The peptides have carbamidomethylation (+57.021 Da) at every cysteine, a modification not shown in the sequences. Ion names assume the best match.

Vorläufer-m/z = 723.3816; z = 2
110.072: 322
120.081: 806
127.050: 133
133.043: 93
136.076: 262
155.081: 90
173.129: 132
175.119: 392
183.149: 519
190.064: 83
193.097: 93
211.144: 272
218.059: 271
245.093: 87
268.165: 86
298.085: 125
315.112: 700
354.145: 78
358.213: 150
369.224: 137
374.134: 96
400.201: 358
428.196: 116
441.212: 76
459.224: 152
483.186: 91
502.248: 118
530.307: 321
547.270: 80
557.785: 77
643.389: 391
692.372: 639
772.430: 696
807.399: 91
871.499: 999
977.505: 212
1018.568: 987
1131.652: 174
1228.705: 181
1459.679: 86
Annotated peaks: y1 = 175.12; y5 = 530.31; y6 = 643.39; y7 = 772.43; y8 = 871.50; y9 = 1018.57; y10 = 1131.65; y11 = 1228.71; b2 = 218.06; b3 = 315.11; b4 = 428.20; a1 = 133.04; a2 = 190.06; a4 = 400.20; internal-GP = 155.08; internal-PL-28 = 183.15; internal-PL = 211.14; internal-GPL = 268.17; internal-PLF = 358.21; imm(F) = 120.08
Likeliest peptide: CGPLFVELGQAVR
Assignment confidence: 0.99
Molecular formula: C64H104N18O18S | Error: -0.7 ppm | Explained intensity: 71% | Bond coverage: 8 of 12 | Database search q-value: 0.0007 | Precursor neutral mass: 1444.749 Da | Specificity: one end was not made by the enzyme

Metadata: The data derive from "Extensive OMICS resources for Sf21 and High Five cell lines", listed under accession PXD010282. Organisms in this study: Spodoptera frugiperda and Trichoplusia ni. Proteins were cut into peptides with trypsin. Fragment peaks have been charge-reduced to 1+ wherever their charge could be determined.